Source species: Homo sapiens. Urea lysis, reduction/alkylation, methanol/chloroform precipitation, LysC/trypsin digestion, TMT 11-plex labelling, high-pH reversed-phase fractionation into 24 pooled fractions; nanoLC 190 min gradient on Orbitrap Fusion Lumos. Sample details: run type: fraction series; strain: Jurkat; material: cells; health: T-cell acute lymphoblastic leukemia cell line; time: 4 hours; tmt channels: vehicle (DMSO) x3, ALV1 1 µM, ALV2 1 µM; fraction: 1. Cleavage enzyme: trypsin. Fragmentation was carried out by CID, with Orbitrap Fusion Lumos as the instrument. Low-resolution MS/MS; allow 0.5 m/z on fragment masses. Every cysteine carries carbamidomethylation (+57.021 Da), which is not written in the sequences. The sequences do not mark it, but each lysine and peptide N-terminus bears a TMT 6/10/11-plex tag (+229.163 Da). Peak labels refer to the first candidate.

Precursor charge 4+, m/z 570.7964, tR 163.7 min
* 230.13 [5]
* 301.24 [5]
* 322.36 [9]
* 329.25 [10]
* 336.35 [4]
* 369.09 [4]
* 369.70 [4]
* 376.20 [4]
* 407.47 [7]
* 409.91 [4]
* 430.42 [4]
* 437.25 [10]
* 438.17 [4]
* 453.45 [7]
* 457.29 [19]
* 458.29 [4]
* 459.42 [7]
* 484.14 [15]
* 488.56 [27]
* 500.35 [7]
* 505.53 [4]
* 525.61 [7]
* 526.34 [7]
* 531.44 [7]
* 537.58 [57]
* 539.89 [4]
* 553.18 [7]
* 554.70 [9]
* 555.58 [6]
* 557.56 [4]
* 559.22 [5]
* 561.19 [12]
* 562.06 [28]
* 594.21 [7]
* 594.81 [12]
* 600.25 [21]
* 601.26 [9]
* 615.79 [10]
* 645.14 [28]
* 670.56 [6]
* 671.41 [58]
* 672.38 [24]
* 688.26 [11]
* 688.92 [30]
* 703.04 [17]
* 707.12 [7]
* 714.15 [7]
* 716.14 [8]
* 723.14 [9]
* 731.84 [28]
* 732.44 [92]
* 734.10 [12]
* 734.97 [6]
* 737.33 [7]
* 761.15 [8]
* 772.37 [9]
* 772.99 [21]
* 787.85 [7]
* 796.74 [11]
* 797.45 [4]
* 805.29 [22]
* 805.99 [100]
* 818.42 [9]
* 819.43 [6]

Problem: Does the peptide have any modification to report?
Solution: The answer is no.

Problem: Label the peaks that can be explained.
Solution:
m/z 301.24: a1
m/z 329.25: b1
m/z 437.25: y3
m/z 438.17: y3 13C
m/z 457.29: b2
m/z 458.29: b2 13C
m/z 488.56: y12^3+
m/z 537.58: y13^3+
m/z 600.25: y4
m/z 601.26: y4 13C
m/z 615.79: b9^2+
m/z 645.14: y10^2+
m/z 671.41: b4
m/z 672.38: b4 13C
m/z 688.26: y11^2+
m/z 731.84: y12^2+
m/z 737.33: y5
m/z 772.37: b12^2+
m/z 805.29: y13^2+
m/z 818.42: b5
m/z 819.43: b5 13C

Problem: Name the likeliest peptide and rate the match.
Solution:
1. VQDVFSSTHSLLHYFDR [99%]

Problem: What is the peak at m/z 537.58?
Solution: m/z 537.58, ion y13^3+, the last 13 residues (FSSTHSLLHYFDR), charge 3+.